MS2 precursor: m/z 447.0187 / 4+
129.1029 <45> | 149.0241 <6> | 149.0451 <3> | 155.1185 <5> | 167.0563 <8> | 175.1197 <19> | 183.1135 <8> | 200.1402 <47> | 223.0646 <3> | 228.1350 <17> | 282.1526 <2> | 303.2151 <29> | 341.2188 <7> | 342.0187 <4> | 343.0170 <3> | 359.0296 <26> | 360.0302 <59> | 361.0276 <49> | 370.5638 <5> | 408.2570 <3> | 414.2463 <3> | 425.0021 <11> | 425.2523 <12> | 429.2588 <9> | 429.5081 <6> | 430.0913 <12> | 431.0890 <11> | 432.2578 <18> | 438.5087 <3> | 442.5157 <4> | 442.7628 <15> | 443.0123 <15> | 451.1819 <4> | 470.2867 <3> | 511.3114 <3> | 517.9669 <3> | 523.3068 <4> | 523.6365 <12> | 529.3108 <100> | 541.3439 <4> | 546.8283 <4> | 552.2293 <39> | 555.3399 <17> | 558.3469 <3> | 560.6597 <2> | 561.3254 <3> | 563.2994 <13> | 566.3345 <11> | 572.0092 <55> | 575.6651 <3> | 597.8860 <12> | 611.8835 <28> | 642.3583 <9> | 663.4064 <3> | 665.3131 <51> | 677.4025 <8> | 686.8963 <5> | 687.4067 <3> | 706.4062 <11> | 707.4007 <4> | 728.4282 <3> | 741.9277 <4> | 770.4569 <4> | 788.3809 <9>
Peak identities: y1 at 175.1197, b2-NH3 at 183.1135, b2 at 200.1402, y4²⁺ at 282.1526, y2 at 303.2151, b10³⁺ at 370.5638, b11³⁺ at 408.2570, y3-H2O at 414.2463, y14⁴⁺ at 429.2588, y14⁴⁺ 13C at 429.5081, y3 at 432.2578, precursor-H2O⁴⁺ at 442.5157, precursor-NH3⁴⁺ at 442.7628, precursor-NH3⁴⁺ 13C at 443.0123, b8²⁺ at 470.2867, b9-NH3²⁺ at 511.3114, y13³⁺ at 529.3108, b10-NH3²⁺ at 546.8283, b10²⁺ at 555.3399, y9²⁺ at 558.3469, y4 at 563.2994, y14³⁺ at 572.0092, b11²⁺ at 611.8835, b12²⁺ at 677.4025, y11²⁺ at 686.8963, b13²⁺ at 741.9277
Proposed sequence: AKGRAWIRVALMEKR, 0.99
Bond coverage: 10 of 14; Protein match: RUN domain-containing protein 3A (RUNDC3A, Q59EK9); Position in protein: 123-137; Neutral mass: 1784.046 Da

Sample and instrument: Source organism: Homo sapiens. The protease used was trypsin. Fragmentation mode: HCD.